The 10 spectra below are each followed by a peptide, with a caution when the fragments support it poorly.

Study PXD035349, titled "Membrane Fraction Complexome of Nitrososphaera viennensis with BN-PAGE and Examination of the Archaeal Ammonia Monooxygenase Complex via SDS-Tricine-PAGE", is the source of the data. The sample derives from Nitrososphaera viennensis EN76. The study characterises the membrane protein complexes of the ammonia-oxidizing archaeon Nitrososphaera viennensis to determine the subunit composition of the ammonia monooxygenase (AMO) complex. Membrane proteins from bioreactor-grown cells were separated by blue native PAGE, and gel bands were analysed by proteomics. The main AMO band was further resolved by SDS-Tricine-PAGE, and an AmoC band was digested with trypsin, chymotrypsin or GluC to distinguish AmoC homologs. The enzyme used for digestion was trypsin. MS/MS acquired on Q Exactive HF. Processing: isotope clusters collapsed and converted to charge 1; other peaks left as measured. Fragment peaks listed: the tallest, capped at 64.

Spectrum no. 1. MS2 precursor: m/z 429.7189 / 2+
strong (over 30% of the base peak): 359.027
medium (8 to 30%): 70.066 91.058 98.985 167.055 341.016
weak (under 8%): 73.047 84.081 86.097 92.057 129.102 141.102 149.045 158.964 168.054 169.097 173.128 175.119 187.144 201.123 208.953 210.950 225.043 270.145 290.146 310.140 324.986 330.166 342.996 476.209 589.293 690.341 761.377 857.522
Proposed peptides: {"PATIADDR": "95%"}
Annotated peaks: y1 175.119; y2 290.146; y4 476.209; y5 589.293; y6 690.341; y7 761.377; b2 169.097; b3 270.145; a2 141.102; imm P 70.066; imm L/I 86.097

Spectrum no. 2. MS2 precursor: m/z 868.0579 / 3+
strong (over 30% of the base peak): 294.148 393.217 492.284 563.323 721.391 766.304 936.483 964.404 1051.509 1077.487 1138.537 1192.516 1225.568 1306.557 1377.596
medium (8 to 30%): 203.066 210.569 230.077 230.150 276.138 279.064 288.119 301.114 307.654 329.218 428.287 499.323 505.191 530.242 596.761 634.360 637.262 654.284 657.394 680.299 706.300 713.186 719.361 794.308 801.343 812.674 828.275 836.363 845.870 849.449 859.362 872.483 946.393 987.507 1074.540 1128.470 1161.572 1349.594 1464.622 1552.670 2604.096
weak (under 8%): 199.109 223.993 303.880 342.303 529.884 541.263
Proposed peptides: {"M[+31.9898]DTTREPTLDNASSDSQSAAVVM[+15.9949]K": "90%"}
Annotated peaks: y2 294.148; y3 393.217; y4 492.284; y5 563.323; y6 634.360; y7 721.391; y8 849.449; y9 936.483; y10 1051.509; y11 1138.537; y12 1225.568; b2 279.064; b5 637.262; b6 766.304; b8 964.404; b9 1077.487; b10 1192.516; b10^2+ 596.761; b11 1306.557; b12 1377.596; b13 1464.622; y2-CH4SO 230.150; y2-H2O 276.138; y3-CH4SO 329.218; y4-CH4SO 428.287; y5-CH4SO 499.323; y7-CH4SO 657.394; y9-CH4SO 872.483; y10-CH4SO 987.507; y11-CH4SO 1074.540; y12-CH4SO 1161.572; b8-H2O 946.393; b9-H2O^2+ 530.242; b12-H2O^2+ 680.299; a12 1349.594; internal-PT 199.109; internal-SD 203.066; internal-DN 230.077; internal-DNA 301.114; internal-PTLDN 541.263

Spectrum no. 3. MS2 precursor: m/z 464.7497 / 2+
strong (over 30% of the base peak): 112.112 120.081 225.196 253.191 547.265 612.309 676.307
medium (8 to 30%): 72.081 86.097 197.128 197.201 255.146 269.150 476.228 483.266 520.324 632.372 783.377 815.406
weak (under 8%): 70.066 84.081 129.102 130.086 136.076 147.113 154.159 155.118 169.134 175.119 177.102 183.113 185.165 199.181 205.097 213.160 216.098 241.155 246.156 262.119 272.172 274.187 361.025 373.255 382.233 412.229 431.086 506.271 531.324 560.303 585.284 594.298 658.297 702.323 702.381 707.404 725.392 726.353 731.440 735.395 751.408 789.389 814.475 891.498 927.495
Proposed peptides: {"[+26.0157]-ILEAGM[+15.9949]PR": "80%"}
Annotated peaks: y1 175.119; y2 272.172; y4 476.228; y5 547.265; y6 676.307; y7 789.389; b2 253.191; b3 382.233; y2-NH3 255.146; y4-CH4SO 412.229; y5-CH4SO 483.266; y6-CH4SO 612.309; y6-H2O 658.297; y7-CH4SO 725.392; a1 112.112; a2 225.196; imm P 70.066; imm L/I 86.097

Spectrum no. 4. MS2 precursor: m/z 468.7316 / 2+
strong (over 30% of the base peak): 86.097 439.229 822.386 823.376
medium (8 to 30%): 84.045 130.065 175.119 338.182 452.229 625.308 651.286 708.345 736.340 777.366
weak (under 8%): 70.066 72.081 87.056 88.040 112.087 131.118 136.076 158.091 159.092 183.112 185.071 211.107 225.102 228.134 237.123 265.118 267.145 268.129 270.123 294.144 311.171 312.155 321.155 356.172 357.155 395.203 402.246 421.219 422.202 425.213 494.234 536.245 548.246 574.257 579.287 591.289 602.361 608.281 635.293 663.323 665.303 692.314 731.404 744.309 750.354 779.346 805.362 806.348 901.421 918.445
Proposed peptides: {"LN[-17.0265]TWTYR": "75%"}
Annotated peaks: y1 175.119; y2 338.182; y3 439.229; y4 625.308; y6 823.376; b2 211.107; b3 312.155; y1-NH3 158.091; y2-NH3 321.155; y3-H2O 421.219; y3-NH3 422.202; y4-NH3 608.281; y5-H2O 708.345; y6-H2O 805.362; y6-NH3 806.348; b3-H2O 294.144; a2 183.112; internal-TY-CO 237.123; internal-TY 265.118; imm L/I 86.097; imm R-NH3 112.087; imm Y 136.076; imm W 159.092

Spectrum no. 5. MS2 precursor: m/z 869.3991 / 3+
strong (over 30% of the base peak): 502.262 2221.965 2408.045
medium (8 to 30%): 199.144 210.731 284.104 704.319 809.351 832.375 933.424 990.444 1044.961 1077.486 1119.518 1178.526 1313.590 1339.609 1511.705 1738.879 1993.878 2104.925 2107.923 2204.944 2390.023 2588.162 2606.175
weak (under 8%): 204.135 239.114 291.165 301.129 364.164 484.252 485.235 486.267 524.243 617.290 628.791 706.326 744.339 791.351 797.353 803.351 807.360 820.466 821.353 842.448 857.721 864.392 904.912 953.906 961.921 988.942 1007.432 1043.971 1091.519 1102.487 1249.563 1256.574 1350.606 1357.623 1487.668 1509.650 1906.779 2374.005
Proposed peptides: {"VVWNNADNAIHTATSGTGASDPNSGK and a sodium ion in place of a proton (+21.982 Da), position not fixed by the fragments": "90%"}
Annotated peaks: y2 204.135; y3 291.165; y5 502.262; y6 617.290; y7 704.319; y9 832.375; y10 933.424; y11 990.444; y12 1077.486; y13 1178.526; y14 1249.563; y15 1350.606; y16 1487.668; y16^2+ 744.339; y20^2+ 961.921; y21 1993.878; y22 2107.923; y23 2221.965; y24 2408.045; y24^3+ 803.351; b2 199.144; b7 821.353; b10 1119.518; b11 1256.574; b11^2+ 628.791; b12 1357.623; b21 2104.925; y5-H2O 484.252; y5-NH3 485.235; y23-NH3 2204.944; y24-H2O 2390.023; b10-NH3 1102.487; b12-H2O 1339.609; b13-NH3^2+ 706.326; b14-H2O 1511.705; a10 1091.519; p 2606.175; internal-HT 239.114; internal-WN 301.129

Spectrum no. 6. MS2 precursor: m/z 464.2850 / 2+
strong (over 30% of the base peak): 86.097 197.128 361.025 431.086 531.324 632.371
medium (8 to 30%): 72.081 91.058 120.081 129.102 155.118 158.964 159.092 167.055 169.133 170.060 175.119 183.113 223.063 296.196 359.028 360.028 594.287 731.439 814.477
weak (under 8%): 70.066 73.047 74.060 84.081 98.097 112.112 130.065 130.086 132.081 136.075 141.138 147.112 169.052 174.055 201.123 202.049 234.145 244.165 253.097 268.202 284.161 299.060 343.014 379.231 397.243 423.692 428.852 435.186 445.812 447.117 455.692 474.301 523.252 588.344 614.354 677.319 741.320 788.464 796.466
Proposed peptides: {"[+26.0157]-LGVTGSVLR": "60%"}
Annotated peaks: y1 175.119; y4 474.301; y5 531.324; y6 632.371; y7 731.439; y8 788.464; b2 197.128; b3 296.196; b4 397.243; b4-H2O 379.231; a1 112.112; a2 169.133; a3 268.202; internal-VT-H2O 183.113; internal-VT 201.123; imm V 72.081; imm T 74.060; imm L/I 86.097

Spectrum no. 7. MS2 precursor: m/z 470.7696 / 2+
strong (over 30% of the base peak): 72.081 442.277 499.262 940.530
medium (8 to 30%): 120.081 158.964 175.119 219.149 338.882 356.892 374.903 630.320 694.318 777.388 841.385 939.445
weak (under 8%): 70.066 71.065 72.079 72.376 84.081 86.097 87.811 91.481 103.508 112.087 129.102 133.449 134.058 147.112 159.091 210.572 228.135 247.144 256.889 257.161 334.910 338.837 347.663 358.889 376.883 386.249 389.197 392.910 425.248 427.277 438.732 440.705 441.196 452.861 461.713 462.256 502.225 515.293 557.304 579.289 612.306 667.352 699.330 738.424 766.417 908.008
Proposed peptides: {"LNRDPAVR": "95%"}
Annotated peaks: y1 175.119; y4 442.277; y5 557.304; b2 228.135; b4 499.262; b6 667.352; b7 766.417; y2-NH3 257.161; y4-NH3 425.248; b5-NH3 579.289; a7 738.424; p-NH3^2+ 462.256; p 940.530; imm P 70.066; imm V 72.081; imm L/I 86.097; imm R-NH3 112.087

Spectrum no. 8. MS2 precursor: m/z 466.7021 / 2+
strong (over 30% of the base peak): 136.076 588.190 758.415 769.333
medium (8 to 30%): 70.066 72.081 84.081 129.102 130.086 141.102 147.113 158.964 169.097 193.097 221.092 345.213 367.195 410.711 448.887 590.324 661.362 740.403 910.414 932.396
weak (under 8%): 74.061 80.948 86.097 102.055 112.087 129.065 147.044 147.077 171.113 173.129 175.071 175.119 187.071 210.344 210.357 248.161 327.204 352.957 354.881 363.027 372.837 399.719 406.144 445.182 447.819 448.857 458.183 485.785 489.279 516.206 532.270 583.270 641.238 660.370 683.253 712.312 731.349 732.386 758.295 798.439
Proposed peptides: {"YGETDPTK plus a sodium ion in place of a proton (+21.982 Da), site not determined": "90%"}
Annotated peaks: y1 147.113; y2 248.161; y3 345.213; y5 583.270; y6 712.312; y7 769.333; b2 221.092; b5 588.190; y1-H2O 129.102; y1-NH3 130.086; y3-H2O 327.204; a2 193.097; p 932.396; internal-GE 187.071; imm P 70.066; imm T 74.061; imm K-NH3 84.081; imm E 102.055; imm Y 136.076

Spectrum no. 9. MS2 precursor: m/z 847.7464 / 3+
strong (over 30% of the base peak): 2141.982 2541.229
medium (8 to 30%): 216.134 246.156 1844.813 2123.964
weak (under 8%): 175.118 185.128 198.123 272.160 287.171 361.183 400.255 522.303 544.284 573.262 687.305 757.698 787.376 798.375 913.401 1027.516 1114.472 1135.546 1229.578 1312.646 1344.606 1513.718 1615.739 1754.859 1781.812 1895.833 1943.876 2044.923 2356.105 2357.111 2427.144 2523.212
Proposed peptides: {"IASKPTVGGDRDN[+0.9840]SDQIVNPDDAR": "98%"}
Annotated peaks: y1 175.118; y2 246.156; y3 361.183; y5 573.262; y6 687.305; y9 1027.516; y11 1229.578; y12 1344.606; y14 1615.739; y17 1844.813; y18 1943.876; y19 2044.923; y20 2141.982; y21^2+ 1135.546; y22 2357.111; b2 185.128; b3 272.160; b4 400.255; b13 1312.646; y20-H2O 2123.964; p 2541.229; internal-SK-H2O 198.123; internal-SK 216.134; internal-ASK 287.171

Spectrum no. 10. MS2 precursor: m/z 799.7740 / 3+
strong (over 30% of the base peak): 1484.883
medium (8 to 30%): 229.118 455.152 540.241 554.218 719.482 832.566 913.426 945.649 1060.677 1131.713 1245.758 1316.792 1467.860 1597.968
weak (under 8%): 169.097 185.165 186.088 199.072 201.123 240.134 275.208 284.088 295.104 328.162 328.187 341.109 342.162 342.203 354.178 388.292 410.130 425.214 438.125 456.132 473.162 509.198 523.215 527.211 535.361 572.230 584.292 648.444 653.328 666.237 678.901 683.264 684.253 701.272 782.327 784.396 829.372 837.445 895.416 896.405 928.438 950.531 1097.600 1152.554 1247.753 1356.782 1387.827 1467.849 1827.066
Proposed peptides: {"EN[+0.9840]GGNVEVIPAANADILALFLKK": "98%"}
Annotated peaks: y2 275.208; y3 388.292; y4 535.361; y5 648.444; y6 719.482; y7 832.566; y8 945.649; y9 1060.677; y10 1131.713; y11 1245.758; y12 1316.792; y13 1387.827; y14 1484.883; y15 1597.968; b5 473.162; b6 572.230; b7 701.272; b9 913.426; b12 1152.554; y14-NH3 1467.860; b3-H2O 284.088; b4-H2O 341.109; b5-H2O 455.152; b5-NH3 456.132; b6-H2O 554.218; b7-H2O 683.264; b7-NH3 684.253; b8-H2O 782.327; b9-H2O 895.416; b9-NH3 896.405; internal-PA 169.097; internal-AN 186.088; internal-VE-CO 201.123; internal-VE 229.118; internal-PAA 240.134; internal-GGNV 328.162; internal-VEV 328.187; internal-EVI 342.203; internal-PAAN 354.178; internal-PAANA 425.214; internal-PAANAD 540.241